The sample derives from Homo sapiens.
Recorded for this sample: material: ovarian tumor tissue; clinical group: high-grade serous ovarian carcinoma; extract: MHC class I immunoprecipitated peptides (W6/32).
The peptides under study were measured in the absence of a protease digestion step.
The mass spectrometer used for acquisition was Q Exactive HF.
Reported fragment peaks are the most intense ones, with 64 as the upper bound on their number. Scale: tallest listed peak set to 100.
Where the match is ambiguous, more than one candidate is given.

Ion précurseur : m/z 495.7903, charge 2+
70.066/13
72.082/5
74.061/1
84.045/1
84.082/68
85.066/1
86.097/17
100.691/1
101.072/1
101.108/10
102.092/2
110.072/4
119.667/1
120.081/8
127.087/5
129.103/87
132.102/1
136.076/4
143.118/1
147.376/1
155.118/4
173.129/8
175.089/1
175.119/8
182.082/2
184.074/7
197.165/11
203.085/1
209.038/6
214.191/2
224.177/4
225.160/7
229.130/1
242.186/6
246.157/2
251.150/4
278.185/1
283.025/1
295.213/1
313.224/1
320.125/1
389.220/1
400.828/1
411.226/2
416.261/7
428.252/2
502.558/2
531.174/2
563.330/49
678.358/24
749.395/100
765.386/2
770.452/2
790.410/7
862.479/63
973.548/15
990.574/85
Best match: KIADFGLAR 0.60; or KLADFGLAR 0.35
Matched peaks (best match): imm K-NH3 = 84.08, imm L/I = 86.10, a1 = 101.11, imm F = 120.08, y1 = 175.12, a2 = 214.19, b2-H2O = 224.18, b2-NH3 = 225.16, y2-NH3 = 229.13, b2 = 242.19, y2 = 246.16, b3-H2O = 295.21, b3 = 313.22, DFG internal = 320.13, FGLA internal = 389.22, b4-NH3 = 411.23, y4 = 416.26, b4 = 428.25, y5 = 563.33, y6 = 678.36, y7 = 749.40, y8 = 862.48, prec = 990.57